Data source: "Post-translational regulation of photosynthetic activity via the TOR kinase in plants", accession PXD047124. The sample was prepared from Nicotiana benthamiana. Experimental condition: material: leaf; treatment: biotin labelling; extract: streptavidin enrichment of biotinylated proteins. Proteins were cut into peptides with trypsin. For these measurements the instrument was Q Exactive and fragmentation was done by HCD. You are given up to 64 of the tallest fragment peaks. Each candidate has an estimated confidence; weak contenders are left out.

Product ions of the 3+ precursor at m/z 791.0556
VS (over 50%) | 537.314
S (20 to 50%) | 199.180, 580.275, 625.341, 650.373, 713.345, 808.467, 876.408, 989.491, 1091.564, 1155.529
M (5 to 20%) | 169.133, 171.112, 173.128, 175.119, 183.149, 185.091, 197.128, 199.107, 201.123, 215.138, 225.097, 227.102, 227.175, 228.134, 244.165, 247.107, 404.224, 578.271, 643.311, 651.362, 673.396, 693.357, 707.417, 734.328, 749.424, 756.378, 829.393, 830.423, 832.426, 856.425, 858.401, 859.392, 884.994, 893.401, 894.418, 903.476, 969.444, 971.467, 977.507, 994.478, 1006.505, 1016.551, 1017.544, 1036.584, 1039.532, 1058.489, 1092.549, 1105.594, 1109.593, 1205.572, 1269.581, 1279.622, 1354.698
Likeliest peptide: TPTEVNAYLINPSDYISAM[Oxidation]QK, 0.99
Monoisotopic mass: 2370.1413 Da; Share of listed intensity explained: 25%; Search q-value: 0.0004; Observed mass: 2370.145 Da; Stretches of unproven order: T1-P2, T3-A7, S13-D14, S17-K21
Peak assignments: 580.275: y5, 693.357: y6, 856.425: y7, 1058.489: y9, 1155.529: y10, 578.271: y10^2, 1269.581: y11, 199.107: b2, 713.345: b7, 876.408: b8, 989.491: b9, 994.478: y9-CH4SO, 1205.572: y11-CH4SO, 858.401: b8-H2O, 859.392: b8-NH3, 171.112: a2